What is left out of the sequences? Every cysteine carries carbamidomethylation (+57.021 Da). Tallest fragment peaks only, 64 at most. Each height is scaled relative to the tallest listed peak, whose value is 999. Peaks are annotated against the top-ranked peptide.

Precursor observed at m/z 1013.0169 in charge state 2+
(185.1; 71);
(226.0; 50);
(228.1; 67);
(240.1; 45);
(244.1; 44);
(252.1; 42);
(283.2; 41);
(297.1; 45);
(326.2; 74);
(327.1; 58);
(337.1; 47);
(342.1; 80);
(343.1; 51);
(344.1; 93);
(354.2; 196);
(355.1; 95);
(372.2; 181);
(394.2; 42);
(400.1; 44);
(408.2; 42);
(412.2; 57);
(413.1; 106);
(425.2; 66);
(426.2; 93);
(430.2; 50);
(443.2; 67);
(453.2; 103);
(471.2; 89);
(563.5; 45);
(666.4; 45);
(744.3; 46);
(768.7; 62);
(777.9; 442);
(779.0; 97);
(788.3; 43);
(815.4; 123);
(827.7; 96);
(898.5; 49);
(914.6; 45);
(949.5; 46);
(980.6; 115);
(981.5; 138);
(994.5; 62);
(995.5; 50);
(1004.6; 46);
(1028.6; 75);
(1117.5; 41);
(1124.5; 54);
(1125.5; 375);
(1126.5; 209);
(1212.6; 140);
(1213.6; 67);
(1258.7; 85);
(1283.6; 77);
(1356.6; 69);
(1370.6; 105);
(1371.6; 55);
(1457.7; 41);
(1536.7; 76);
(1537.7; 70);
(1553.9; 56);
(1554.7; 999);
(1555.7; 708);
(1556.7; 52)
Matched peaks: {"y1+ +R(+10.01)": 185.1, "y4+ +AGS": 400.1, "y8+": 744.3, "y9+ +A": 815.4, "y12+ +GGV": 1028.6, "y13+ +P": 1125.5, "y13++": 563.5, "y14+ +S": 1212.6, "y16+ +GT": 1370.6, "y17+ +S": 1457.7, "y18+ +P": 1554.7, "y18++": 777.9, "y19++ +V": 827.7, "b3+ +GSV": 244.1, "b5+ +GA": 372.2, "b3-H2O+": 226.0, "b4-H2O+": 283.2, "b5-H2O+": 354.2, "a5+": 344.1, "a6+": 443.2, "b6-H2O+ or y5-H2O+": 453.2, "y5+ or b6+": 471.2, "y13+ isotope": 1126.5, "y14+ isotope": 1213.6, "y16+ isotope": 1371.6, "y18+ isotope": 1555.7}
Plausible peptides:
1. GSVGAVPSGTSPGGVATTAAAGSR(+10.01) (very high, 99%)
Modified residues: a heavy SILAC label on R24; Monoisotopic mass: 2024.0162 Da; Precursor error: +1.5 ppm; Backbone bonds with an ion: 12 of 23

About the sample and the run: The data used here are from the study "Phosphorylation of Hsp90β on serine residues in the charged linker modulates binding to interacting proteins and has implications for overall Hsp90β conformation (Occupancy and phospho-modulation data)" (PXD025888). The material is from Homo sapiens. The data come from Orbitrap Fusion. Fragment tolerance: 0.5 m/z.